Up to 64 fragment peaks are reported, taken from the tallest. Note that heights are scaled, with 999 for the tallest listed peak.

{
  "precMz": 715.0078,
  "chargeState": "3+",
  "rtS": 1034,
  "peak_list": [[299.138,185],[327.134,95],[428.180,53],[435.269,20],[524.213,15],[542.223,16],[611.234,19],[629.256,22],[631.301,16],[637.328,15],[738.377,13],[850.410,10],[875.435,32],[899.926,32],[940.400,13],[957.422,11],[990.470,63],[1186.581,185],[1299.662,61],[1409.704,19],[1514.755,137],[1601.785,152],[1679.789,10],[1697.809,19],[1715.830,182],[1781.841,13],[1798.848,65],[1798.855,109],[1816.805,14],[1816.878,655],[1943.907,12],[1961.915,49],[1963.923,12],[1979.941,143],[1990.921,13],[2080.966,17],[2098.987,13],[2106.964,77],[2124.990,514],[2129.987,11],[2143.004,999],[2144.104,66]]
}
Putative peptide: YYTNSSQLPVDHTSDLFR
Posterior probability: 99%
PTMs: none
Calculated monoisotopic mass: 2142.0018 Da
Mass error: -0.1 ppm
Explained intensity: 78%
Backbone bonds with an ion: 12 of 17
Matched peaks:
ion	m/z
a2	299.138
b2	327.134
b3	428.180
y3	435.269
b4-18	524.213
b4	542.223
b5	629.256
y5	637.328
y6	738.377
y7	875.435
b8-17	940.400
b8	957.422
y8	990.470
y10	1186.581
y11	1299.662
y12-18	1409.704
y13	1514.755
y14	1601.785
y15-18	1697.809
y15	1715.830
y16-18	1798.855
y16	1816.878
y17-18	1961.915
y17	1979.941
precursor	2143.004

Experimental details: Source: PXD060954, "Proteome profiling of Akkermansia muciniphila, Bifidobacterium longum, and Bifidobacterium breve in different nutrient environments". Species of origin: Akkermansia muciniphila ATCC BAA-835. Recorded for this sample: strain: ATCC BAA-835; treatment: monoculture; medium: BHI base medium; material: cell pellet; time: 24 h. Proteolysis was carried out with trypsin. Instrument used: timsTOF Pro.